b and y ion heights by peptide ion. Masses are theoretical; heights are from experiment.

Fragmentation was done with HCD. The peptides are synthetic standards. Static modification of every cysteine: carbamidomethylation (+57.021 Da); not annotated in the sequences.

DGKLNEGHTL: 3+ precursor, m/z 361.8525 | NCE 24
132.102 77 y1
173.056 30 b2
233.150 99 y2
264.642 37 b5²⁺
301.151 23 b3
329.164 35 b6²⁺
370.208 24 y3
414.235 106 b4
426.204 73 b8²⁺
427.230 195 y4
456.251 74 y8²⁺
484.762 999 y9²⁺
528.278 49 b5
556.273 146 y5
670.315 31 y6
714.342 15 b7
783.400 64 y7

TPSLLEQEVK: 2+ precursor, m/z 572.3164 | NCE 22
147.113 169 y1
199.108 440 b2
246.181 282 y2
286.140 103 b3
375.224 29 y3
399.224 192 b4
473.266 298 y8²⁺
503.282 112 y4
512.308 184 b5
521.793 999 y9²⁺
632.325 370 y5
641.350 42 b6
745.409 718 y6
769.409 29 b7
858.493 184 y7
898.452 261 b8
945.525 654 y8
997.520 144 b9
1042.578 28 y9

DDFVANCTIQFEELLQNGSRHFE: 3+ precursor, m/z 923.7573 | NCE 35
148.060 30 y1
231.061 407 b2
295.129 41 y2
378.130 999 b3
432.188 105 y3
477.198 169 b4
487.726 13 y8²⁺
544.268 21 y9²⁺
548.235 60 b5
588.289 48 y4
600.810 11 y10²⁺
662.278 11 b6
665.331 17 y11²⁺
675.321 39 y5
729.852 21 y12²⁺
732.342 130 y6
803.386 69 y13²⁺
822.309 9 b7
846.385 157 y7
867.416 99 y14²⁺
974.444 248 y8
1054.497 126 y17²⁺
1087.528 126 y9
1111.518 136 y18²⁺
1147.037 265 y19²⁺
1196.571 48 y20²⁺
1200.612 70 y10
1329.655 60 y11
1458.697 46 y12
1605.766 9 y13

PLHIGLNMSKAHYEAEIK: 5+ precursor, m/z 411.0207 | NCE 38
147.113 882 y1
174.605 77 b3²⁺
211.144 58 b2
231.147 15 b4²⁺
259.658 128 b5²⁺
260.197 631 y2
316.200 50 b6²⁺
348.203 999 b3
373.221 155 b7²⁺
389.239 57 y3
445.224 62 y7²⁺
460.277 208 y4
461.287 175 b4
518.309 598 b5
544.790 39 y9²⁺
588.306 49 y10²⁺
589.319 166 y5
631.393 260 b6
650.353 19 b12²⁺
745.436 176 b7
752.383 153 y6
889.441 82 y7
960.479 60 y8
1175.605 13 y10

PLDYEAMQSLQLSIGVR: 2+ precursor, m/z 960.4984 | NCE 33
175.119 174 y1
211.144 213 b2
274.187 13 y2
326.171 999 b3
331.209 224 y3
444.293 116 y4
489.234 204 b4
531.325 300 y5
618.277 269 b5
644.409 213 y6
689.314 301 b6
772.468 253 y7
820.355 57 b7
885.552 222 y8
948.413 59 b8
972.584 639 y9
1035.445 26 b9
1100.642 569 y10
1231.683 551 y11
1276.588 10 b11
1302.720 575 y12
1431.762 246 y13
1594.826 90 y14
1709.853 107 y15

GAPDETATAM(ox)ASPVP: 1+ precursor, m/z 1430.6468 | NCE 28
642.273 282 b7
814.358 244 b9
1032.430 435 b11
1119.462 826 b12
1302.588 290 y13
1315.583 999 b14

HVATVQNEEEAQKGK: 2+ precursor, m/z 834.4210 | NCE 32
204.134 109 y2
237.135 915 b2
308.172 123 b3
332.229 209 y3
409.219 123 b4
460.288 84 y4
508.288 98 b5
531.325 108 y5
636.346 127 b6
660.367 80 y6
765.892 67 y14²⁺
1032.496 148 y9
1137.517 144 b10
1160.554 206 y10
1208.554 132 b11
1259.623 90 y11
1336.613 225 b12
1360.670 245 y12
1431.707 999 y13
1530.776 117 y14

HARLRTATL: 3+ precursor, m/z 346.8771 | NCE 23
132.102 317 y1
183.106 31 b3²⁺
209.103 20 b2
233.150 88 y2
317.698 35 b5²⁺
368.222 33 b6²⁺
403.741 180 b7²⁺
415.764 23 y7²⁺
451.283 725 y8²⁺
454.265 999 b8²⁺
674.420 25 y6

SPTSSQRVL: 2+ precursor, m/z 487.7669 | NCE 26
132.102 42 y1
185.092 393 b2
231.170 30 y2
286.140 142 b3
301.685 10 y5²⁺
345.201 7 y6²⁺
372.685 150 b7²⁺
373.172 76 b4
387.271 63 y3
395.725 110 y7²⁺
422.220 217 b8²⁺
444.251 989 y8²⁺
460.204 14 b5
515.330 172 y4
588.262 12 b6
602.362 466 y5
689.394 827 y6
744.363 51 b7
790.442 999 y7
843.432 41 b8
887.495 45 y8

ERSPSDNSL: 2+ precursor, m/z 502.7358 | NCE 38
132.102 294 y1
219.134 217 y2
235.622 4 b4²⁺
279.138 5 b5²⁺
286.151 148 b2
373.183 143 b3
393.672 11 b7²⁺
437.188 27 b8²⁺
470.236 11 b4
557.268 185 b5
632.289 6 y6
672.295 999 b6
786.338 389 b7
873.370 87 b8

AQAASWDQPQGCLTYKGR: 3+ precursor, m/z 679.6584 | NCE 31
136.074 28 imm Y
175.119 62 y1
200.103 999 b2
232.140 228 y2
262.153 5 y4²⁺
271.140 522 b3
312.677 12 y5²⁺
342.177 53 b4
360.235 145 y3
369.219 10 y6²⁺
429.209 26 b5
449.234 17 y7²⁺
477.745 42 y8²⁺
523.299 153 y4
541.774 43 y9²⁺
590.301 779 y10²⁺
615.289 11 b6
624.346 189 y5
654.330 115 y11²⁺
711.843 187 y12²⁺
730.315 10 b7
737.430 113 y6
804.883 159 y13²⁺
848.399 253 y14²⁺
858.374 5 b8
883.918 192 y15²⁺
897.461 85 y7
919.436 332 y16²⁺
954.483 337 y8
1082.541 109 y9
1179.594 994 y10
1307.652 84 y11
1422.679 91 y12
1608.759 6 y13
1695.791 7 y14

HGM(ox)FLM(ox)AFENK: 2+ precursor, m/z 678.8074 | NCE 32
147.113 448 y1
195.088 828 b2
261.156 999 y2
301.641 121 b5²⁺
342.123 185 b3
375.159 382 b6²⁺
390.198 198 y3
410.678 100 b7²⁺
484.212 37 b8²⁺
489.191 138 b4
537.267 245 y4
602.276 379 b5
608.304 209 y5
749.311 268 b6
755.339 141 y6
820.348 400 b7
868.423 106 y7
967.416 184 b8
1015.492 144 y8
1096.459 225 b9
1162.527 70 y9
1210.502 33 b10
1219.549 161 y10

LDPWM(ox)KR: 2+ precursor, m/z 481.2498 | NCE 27
175.119 12 y1
229.118 65 b2
303.214 5 y2
318.668 5 y4²⁺
326.171 1 b3
367.194 999 y5²⁺
424.708 77 y6²⁺
450.249 16 y3
512.250 1 b4
636.329 26 y4
659.286 1 b5
733.381 125 y5
787.381 1 b6
848.408 9 y6